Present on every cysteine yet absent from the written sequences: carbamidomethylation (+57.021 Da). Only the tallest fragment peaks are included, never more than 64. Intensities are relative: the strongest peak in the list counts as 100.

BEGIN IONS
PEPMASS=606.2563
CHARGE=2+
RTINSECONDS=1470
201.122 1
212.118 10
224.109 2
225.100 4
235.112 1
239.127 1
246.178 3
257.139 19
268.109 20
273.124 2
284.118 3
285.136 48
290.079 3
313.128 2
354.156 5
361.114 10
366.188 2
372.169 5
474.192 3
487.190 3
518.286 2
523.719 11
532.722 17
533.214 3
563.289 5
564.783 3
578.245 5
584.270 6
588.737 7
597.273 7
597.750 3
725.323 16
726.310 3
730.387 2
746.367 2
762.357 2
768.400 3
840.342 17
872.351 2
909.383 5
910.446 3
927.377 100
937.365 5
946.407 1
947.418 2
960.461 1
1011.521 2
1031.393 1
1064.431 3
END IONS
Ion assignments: 257.139 a(2), 273.124 y(2)-NH3, 285.136 b(2), 354.156 b(3)-H2O, 372.169 b(3), 474.192 y(4)-NH3, 487.190 b(4), 523.719 y(9)-H2O(2+), 532.722 y(9)(2+), 578.245 y(5), 597.750 precursor-NH3(2+), 725.323 y(6), 840.342 y(7), 909.383 y(8)-H2O, 927.377 y(8), 1064.431 y(9)
First choice: FHSDFSNSDR
Reliability: 99%
Modifications: none | Chemical formula: C51H70N16O19 | Calculated mass: 1210.5003 Da | Bonds covered: 5 of 9

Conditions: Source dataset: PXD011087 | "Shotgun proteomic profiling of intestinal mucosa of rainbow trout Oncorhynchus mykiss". The sample was taken from Oncorhynchus mykiss. Sample conditions: material: posterior intestinal mucosa; treatment: Yersinia ruckeri biotype 2 (A7959-11) bath exposure; time: 3 days post exposure; extract: FASP tryptic digest. For digestion, trypsin was used. Measurements were performed with TripleTOF 5600 as the instrument.